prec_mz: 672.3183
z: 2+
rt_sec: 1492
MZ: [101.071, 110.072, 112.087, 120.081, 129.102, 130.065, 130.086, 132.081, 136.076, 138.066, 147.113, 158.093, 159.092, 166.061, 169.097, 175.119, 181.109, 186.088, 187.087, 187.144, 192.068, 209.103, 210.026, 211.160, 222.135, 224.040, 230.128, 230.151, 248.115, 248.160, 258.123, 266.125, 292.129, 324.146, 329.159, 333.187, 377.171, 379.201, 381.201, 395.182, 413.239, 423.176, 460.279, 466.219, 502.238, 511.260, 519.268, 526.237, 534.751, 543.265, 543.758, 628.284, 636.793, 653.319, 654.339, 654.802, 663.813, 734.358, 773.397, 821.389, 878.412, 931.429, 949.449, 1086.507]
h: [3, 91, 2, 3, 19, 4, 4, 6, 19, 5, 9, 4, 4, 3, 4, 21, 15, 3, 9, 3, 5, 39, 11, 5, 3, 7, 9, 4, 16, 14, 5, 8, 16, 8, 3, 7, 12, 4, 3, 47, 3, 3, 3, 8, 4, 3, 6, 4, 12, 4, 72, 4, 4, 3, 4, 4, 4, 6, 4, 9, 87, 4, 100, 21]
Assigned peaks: 175.119 = y1, 333.187 = y3, 519.268 = y4, 734.358 = y6, 821.389 = y7, 878.412 = y8, 949.449 = y9, 1086.507 = y10, 543.758 = y10^2+, 636.793 = y11^2+, 258.123 = b2, 395.182 = b3, 466.219 = b4, 158.093 = y1-17, 502.238 = y4-17, 931.429 = y9-18, 534.751 = y10-18^2+, 628.284 = y11-17^2+, 377.171 = b3-18, 230.128 = a2, 181.109 = internal-HA-28, 209.103 = internal-HA, 266.125 = internal-HAG, 324.146 = internal-WH, 101.071 = imm. Q, 110.072 = imm. H, 112.087 = imm. R-17, 159.092 = imm. W
Proposed peptide: AWHAGSSQWGTR
Probability correct: 99%
Not ruled out: n/a
Mass error: +4.0 ppm | Backbone bonds with an ion: 9 of 11 | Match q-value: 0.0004 | Precursor neutral mass: 1342.622 Da | Residues whose order the peaks leave open: S7-Q8, G10-T11

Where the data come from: Proteins were proteolysed with trypsin. Instrument: Q Exactive HF.